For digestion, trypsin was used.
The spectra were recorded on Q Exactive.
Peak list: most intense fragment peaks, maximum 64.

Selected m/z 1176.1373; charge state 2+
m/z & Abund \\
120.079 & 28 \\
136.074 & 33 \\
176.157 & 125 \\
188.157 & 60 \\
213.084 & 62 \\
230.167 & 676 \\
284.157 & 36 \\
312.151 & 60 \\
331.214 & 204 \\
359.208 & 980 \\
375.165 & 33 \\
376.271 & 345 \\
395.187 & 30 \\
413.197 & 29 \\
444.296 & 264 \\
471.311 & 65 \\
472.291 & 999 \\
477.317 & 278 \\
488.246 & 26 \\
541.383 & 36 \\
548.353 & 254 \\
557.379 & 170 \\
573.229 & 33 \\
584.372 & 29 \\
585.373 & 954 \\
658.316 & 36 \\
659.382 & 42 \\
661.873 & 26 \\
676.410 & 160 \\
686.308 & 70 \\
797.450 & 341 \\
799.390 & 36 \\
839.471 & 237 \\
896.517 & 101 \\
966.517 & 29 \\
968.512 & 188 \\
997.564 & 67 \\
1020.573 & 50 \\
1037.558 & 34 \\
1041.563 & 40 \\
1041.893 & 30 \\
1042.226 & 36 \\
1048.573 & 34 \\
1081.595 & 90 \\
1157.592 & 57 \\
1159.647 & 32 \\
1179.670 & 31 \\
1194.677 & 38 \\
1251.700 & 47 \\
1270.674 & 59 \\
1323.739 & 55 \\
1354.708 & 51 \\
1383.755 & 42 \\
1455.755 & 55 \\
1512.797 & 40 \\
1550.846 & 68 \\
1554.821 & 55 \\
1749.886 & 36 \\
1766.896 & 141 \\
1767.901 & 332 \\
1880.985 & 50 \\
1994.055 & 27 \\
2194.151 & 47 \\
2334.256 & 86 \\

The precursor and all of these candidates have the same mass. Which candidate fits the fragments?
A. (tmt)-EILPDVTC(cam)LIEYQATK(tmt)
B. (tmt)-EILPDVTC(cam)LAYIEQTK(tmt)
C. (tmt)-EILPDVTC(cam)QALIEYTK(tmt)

A, peptide (tmt)-EILPDVTC(cam)LIEYQATK(tmt). b and y ions matched: 22 for A, 16 for B and 14 for C.

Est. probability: 90%
Fragment assignments:
136.074	imm. Y
213.084	internal-PD
230.167	tag ion
312.151	internal-PDV
331.214	a1
359.208	b1
375.165	internal-TC(cam)L
376.271	y1
413.197	internal-PDVT
444.296	a2
472.291	b2
477.317	y2
488.246	internal-TC(cam)LI
548.353	y3
557.379	a3
573.229	internal-PDVTC(cam)
585.373	b3
659.382	y4-17
676.410	y4
686.308	internal-PDVTC(cam)L
797.450	b5
839.471	y5
896.517	b6
968.512	y6
997.564	b7
1081.595	y7
1157.592	b8
1194.677	y8
1270.674	b9
1354.708	y9
1383.755	b10
1455.755	y10
1512.797	b11
1554.821	y11
1766.896	y13